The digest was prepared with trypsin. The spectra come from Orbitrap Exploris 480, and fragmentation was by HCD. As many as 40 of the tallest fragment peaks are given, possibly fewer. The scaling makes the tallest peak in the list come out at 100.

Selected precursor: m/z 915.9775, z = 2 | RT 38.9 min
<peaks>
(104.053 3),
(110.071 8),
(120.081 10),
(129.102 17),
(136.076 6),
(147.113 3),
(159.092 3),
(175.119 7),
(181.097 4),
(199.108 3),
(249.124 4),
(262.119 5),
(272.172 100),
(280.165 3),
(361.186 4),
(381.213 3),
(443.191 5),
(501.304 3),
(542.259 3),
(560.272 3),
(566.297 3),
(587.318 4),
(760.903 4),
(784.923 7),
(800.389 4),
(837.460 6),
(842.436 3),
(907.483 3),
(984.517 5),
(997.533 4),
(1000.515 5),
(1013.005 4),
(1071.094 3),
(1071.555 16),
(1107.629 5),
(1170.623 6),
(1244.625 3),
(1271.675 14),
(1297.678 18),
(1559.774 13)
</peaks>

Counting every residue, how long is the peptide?
16 amino acid residues.

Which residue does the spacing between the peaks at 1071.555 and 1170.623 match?
gap=99.068; residue=valine (V); residue mass=99.068

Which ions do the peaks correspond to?
110.071 → imm(H)
120.081 → imm(F)
175.119 → y1
181.097 → int PT-H2O
199.108 → int PT
272.172 → y2
443.191 → b4-H2O
542.259 → b5-H2O
560.272 → b5
587.318 → y5
784.923 → y14++
837.460 → y7
842.436 → y15++
984.517 → y8
1071.555 → y9
1170.623 → y10
1244.625 → b11
1271.675 → y11
1559.774 → b14

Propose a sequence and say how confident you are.
FDPTVTVSFHLTVDPR
Certainty: very strong
Other possibilities: -

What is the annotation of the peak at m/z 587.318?
The annotation at m/z 587.318 is y5, which stands for the last 5 residues (TVDPR), charge 1+.